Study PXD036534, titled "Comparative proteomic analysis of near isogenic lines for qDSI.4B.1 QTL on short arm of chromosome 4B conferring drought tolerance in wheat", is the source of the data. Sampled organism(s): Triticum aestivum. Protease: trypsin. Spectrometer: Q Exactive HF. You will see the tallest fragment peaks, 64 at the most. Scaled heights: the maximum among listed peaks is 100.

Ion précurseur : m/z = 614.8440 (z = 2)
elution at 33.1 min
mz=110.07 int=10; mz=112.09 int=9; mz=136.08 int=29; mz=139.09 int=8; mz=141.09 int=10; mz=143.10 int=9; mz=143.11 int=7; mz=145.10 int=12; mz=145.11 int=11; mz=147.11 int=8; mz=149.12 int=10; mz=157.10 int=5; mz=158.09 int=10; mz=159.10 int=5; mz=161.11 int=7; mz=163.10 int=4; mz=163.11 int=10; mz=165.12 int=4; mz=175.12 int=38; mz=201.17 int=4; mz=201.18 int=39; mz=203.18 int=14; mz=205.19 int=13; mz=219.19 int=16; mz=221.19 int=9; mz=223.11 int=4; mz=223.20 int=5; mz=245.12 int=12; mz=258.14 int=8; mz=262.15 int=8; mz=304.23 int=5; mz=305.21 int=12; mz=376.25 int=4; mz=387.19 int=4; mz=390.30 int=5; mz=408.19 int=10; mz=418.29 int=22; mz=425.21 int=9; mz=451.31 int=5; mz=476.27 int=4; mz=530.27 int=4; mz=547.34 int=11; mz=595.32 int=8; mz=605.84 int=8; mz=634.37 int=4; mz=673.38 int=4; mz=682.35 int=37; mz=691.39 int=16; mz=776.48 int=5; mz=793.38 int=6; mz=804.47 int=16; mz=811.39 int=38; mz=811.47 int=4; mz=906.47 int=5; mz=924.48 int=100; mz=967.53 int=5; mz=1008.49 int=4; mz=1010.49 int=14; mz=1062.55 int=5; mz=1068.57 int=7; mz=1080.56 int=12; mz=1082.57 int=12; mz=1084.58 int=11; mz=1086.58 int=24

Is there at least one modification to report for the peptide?
Yes, the peptide has an iTRAQ 8-plex tag on the N-terminus.

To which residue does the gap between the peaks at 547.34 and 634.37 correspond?
Between the peaks lies a gap of 87.03, matching serine (S), for which the residue mass is 87.03.

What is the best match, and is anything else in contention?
{"(itraq8)-LESGLYSR": "99%"}

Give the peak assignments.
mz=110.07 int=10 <none>; mz=112.09 int=9 <imm. R-NH3>; mz=136.08 int=29 <imm. Y>; mz=139.09 int=8 <none>; mz=141.09 int=10 <none>; mz=143.10 int=9 <none>; mz=143.11 int=7 <none>; mz=145.10 int=12 <none>; mz=145.11 int=11 <none>; mz=147.11 int=8 <none>; mz=149.12 int=10 <none>; mz=157.10 int=5 <none>; mz=158.09 int=10 <y1-NH3>; mz=159.10 int=5 <none>; mz=161.11 int=7 <none>; mz=163.10 int=4 <none>; mz=163.11 int=10 <none>; mz=165.12 int=4 <none>; mz=175.12 int=38 <y1>; mz=201.17 int=4 <none>; mz=201.18 int=39 <none>; mz=203.18 int=14 <none>; mz=205.19 int=13 <none>; mz=219.19 int=16 <none>; mz=221.19 int=9 <none>; mz=223.11 int=4 <none>; mz=223.20 int=5 <none>; mz=245.12 int=12 <y2-NH3>; mz=258.14 int=8 <int SGL>; mz=262.15 int=8 <y2>; mz=304.23 int=5 <none>; mz=305.21 int=12 <tag ion>; mz=376.25 int=4 <none>; mz=387.19 int=4 <int ESGL>; mz=390.30 int=5 <a1>; mz=408.19 int=10 <y3-NH3>; mz=418.29 int=22 <b1>; mz=425.21 int=9 <y3>; mz=451.31 int=5 <none>; mz=476.27 int=4 <none>; mz=530.27 int=4 <none>; mz=547.34 int=11 <b2>; mz=595.32 int=8 <y5>; mz=605.84 int=8 <precursor-H2O++>; mz=634.37 int=4 <b3>; mz=673.38 int=4 <b4-H2O>; mz=682.35 int=37 <y6>; mz=691.39 int=16 <b4>; mz=776.48 int=5 <a5>; mz=793.38 int=6 <y7-H2O>; mz=804.47 int=16 <b5>; mz=811.39 int=38 <y7>; mz=811.47 int=4 <none>; mz=906.47 int=5 <none>; mz=924.48 int=100 <none>; mz=967.53 int=5 <b6>; mz=1008.49 int=4 <none>; mz=1010.49 int=14 <none>; mz=1062.55 int=5 <none>; mz=1068.57 int=7 <none>; mz=1080.56 int=12 <none>; mz=1082.57 int=12 <none>; mz=1084.58 int=11 <none>; mz=1086.58 int=24 <none>

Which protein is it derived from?
AAA+ ATPase domain-containing protein (CFC21_105953, A0A9R1MDB3), residues 537 to 544 (shared; other genes: 2).

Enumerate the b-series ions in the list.
b1, b2, b3, b4, b5 and b6.

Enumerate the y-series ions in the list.
y1, y2, y3, y5, y6 and y7.